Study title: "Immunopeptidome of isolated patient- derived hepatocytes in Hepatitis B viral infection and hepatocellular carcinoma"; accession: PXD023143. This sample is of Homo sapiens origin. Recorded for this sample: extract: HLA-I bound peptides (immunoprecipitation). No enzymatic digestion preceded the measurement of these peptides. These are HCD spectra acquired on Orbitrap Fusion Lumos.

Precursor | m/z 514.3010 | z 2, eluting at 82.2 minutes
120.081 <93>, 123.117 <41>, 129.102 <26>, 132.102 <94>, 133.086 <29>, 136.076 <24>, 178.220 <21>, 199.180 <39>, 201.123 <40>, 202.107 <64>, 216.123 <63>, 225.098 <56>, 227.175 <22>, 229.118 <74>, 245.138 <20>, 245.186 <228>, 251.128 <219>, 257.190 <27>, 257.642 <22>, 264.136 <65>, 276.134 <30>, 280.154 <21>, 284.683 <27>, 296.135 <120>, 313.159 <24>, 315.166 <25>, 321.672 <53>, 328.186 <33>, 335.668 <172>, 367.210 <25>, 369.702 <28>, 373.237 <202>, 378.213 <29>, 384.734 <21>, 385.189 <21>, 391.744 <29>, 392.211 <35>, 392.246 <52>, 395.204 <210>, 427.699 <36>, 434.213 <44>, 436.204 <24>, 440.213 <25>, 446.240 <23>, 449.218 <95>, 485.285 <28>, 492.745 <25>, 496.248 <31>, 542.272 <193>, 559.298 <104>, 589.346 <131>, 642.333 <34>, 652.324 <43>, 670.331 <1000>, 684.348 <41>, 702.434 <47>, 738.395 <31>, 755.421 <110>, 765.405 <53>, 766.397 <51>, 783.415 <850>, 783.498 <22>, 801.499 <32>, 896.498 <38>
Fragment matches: {"y1": 132.102, "y2": 245.186, "b2": 225.098, "b3": 296.135, "b4": 395.204, "b5": 542.272, "b6": 670.331, "b6++": 335.668, "b7": 783.415, "b7++": 392.211, "b8": 896.498, "y2-H2O": 227.175, "b6-H2O": 652.324, "b7-H2O": 765.405, "a4": 367.210, "a6": 642.333, "a7": 755.421, "int(FQ)": 276.134, "int(AVFQ)": 446.240, "Imm-F": 120.081}
Assignment: SHAVFQIIL
P(correct): 99%
PTMs: none; Chemical formula: C49H78N12O12; Monoisotopic mass: 1026.5862 Da; Explained intensity: 62%; Backbone bonds with an ion: 7 of 8; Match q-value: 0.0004; Order not fixed by the main ion series: S1-H2